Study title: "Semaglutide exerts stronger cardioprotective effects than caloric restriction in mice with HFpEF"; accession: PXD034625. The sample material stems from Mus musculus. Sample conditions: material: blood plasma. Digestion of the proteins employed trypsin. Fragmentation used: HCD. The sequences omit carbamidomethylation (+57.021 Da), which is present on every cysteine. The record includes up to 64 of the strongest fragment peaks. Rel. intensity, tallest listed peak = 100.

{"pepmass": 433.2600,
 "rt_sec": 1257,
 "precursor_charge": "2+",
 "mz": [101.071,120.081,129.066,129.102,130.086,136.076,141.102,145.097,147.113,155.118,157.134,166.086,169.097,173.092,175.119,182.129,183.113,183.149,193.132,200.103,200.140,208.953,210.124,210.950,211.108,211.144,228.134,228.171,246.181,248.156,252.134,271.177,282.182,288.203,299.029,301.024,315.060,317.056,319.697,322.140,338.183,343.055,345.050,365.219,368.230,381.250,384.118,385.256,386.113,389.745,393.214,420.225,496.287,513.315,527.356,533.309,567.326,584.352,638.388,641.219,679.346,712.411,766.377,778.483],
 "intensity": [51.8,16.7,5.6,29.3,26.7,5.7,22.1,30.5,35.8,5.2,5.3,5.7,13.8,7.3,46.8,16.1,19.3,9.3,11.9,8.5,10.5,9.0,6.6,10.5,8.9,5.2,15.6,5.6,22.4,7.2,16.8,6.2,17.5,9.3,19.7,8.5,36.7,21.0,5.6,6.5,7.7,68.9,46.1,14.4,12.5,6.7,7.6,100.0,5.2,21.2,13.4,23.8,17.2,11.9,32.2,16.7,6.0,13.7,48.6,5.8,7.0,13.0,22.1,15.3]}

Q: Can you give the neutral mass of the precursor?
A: By the relation M = (m/z − 1.00728) × 2, M is 864.505 Da.

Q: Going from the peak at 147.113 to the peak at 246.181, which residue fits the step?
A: Measured gap 99.068 versus residue mass 99.068: a match to valine (V).

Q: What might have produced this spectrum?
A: NLQ[Ammonia-loss]PAIVK
Posterior probability: 0.90

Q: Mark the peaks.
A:
* 129.102 = y1-H2O
* 130.086 = y1-NH3
* 147.113 = y1
* 200.140 = a2
* 210.124 = b2-H2O
* 211.108 = b2-NH3
* 228.134 = b2
* 228.171 = y2-H2O
* 246.181 = y2
* 319.697 = y6²⁺
* 322.140 = b3-NH3
* 527.356 = y5
* 638.388 = y6

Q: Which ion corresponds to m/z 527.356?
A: The peak at m/z 527.356 belongs to y5, i.e. the last 5 residues (PAIVK), charge 1+.